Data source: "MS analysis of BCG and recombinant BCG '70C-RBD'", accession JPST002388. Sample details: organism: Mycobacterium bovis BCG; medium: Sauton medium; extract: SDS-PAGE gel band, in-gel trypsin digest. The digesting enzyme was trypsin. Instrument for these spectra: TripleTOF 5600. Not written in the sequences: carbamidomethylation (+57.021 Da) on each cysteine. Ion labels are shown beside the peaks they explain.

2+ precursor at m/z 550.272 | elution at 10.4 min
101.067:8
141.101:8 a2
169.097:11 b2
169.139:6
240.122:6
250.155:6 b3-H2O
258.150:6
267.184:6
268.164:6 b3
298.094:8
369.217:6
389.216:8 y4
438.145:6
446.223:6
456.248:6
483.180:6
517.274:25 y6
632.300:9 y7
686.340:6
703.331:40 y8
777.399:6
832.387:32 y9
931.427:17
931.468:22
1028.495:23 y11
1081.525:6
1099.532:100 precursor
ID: APVEADAGGGQK, 0.99
Chemical formula: C45H74N14O18; Monoisotopic mass: 1098.5306 Da; Explained intensity: 68%; Backbone bonds with an ion: 7 of 11; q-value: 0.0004; Observed mass: 1098.529 Da